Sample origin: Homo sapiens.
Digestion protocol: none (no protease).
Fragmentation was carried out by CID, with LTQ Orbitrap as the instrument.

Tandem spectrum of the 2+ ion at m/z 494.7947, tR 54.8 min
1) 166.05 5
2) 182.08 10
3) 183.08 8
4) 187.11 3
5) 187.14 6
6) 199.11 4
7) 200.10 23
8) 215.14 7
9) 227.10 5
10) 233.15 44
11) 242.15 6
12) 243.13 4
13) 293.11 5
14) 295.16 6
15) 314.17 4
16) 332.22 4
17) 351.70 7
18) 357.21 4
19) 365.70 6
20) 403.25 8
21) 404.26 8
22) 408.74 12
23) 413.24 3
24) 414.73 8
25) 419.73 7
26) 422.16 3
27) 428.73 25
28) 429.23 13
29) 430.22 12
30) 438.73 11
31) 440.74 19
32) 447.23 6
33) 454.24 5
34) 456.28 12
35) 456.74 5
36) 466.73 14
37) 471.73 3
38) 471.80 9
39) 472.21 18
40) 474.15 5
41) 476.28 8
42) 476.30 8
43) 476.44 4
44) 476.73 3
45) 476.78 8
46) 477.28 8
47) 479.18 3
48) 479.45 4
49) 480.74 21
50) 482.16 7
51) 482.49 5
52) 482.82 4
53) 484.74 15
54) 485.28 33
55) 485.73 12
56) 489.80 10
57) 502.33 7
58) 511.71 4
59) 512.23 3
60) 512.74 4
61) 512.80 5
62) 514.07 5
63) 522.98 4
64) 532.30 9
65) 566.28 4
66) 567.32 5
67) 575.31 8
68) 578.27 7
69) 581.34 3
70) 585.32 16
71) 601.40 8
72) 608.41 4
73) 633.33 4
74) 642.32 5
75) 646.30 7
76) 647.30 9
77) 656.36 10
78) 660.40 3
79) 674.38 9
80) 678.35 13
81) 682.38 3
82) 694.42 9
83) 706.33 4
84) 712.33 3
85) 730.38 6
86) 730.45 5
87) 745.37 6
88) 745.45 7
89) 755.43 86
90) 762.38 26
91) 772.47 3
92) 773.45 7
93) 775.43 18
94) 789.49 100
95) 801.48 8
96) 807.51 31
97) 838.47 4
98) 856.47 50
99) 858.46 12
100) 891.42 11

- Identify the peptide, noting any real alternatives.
  1) AQPKGVLLY (0.95)

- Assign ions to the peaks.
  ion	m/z
y7	789.49
b8	807.51
b2	200.10
y1	182.08
b7	694.42
b8 2+	404.26
b2-NH3	183.08
y2	295.16
b6	581.34

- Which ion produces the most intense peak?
  The signal at m/z 789.49 is annotated y7: the last 7 residues (PKGVLLY), charge 1+.

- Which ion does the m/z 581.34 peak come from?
  m/z 581.34 is b6: the first 6 residues (AQPKGV), charge 1+.

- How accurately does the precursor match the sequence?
  Referenced to the computed m/z of 494.7949, the error is -0.5 ppm.